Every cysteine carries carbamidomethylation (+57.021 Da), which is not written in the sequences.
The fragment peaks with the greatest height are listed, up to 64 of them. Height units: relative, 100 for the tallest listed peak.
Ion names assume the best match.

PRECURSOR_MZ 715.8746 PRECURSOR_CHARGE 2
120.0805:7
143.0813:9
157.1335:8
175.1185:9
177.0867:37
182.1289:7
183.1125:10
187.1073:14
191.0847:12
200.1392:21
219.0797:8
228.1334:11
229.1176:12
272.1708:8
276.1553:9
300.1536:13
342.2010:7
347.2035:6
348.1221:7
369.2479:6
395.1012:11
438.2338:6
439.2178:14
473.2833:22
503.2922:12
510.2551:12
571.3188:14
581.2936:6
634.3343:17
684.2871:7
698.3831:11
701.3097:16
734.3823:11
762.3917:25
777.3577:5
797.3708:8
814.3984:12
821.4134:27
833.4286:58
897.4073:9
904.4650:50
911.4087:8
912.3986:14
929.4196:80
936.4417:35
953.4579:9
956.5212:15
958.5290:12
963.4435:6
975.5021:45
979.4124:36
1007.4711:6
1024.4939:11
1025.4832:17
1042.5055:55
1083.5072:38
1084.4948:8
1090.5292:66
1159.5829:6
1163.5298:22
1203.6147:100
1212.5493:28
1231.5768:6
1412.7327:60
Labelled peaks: 175.1185 [y1]; 347.2035 [y3]; 503.2922 [y5]; 634.3343 [y6]; 762.3917 [y7]; 833.4286 [y8]; 904.4650 [y9]; 975.5021 [y10]; 1090.5292 [y11]; 1203.6147 [y12]; 228.1334 [b2]; 438.2338 [b4-H2O]; 439.2178 [b4-NH3]; 510.2551 [b5-NH3]; 581.2936 [b6-NH3]; 200.1392 [a2]; 300.1536 [internal LDA]
Potential peptides:
  QVLDAAAQMGVTAR (almost certain, 99%)
Error: -0.1 ppm
Backbone bonds with an ion: 10 of 13
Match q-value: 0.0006
Precursor neutral mass: 1429.735 Da
Cleavage: one end was not made by the enzyme
Order not fixed by the main ion series: Q1-V2, G10-V11, T12-A13

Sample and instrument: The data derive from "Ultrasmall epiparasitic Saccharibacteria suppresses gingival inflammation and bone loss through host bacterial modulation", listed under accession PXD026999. Sample source (organism): Schaalia odontolytica. The protein sample was treated with trypsin for digestion. The instrument used was Orbitrap Fusion.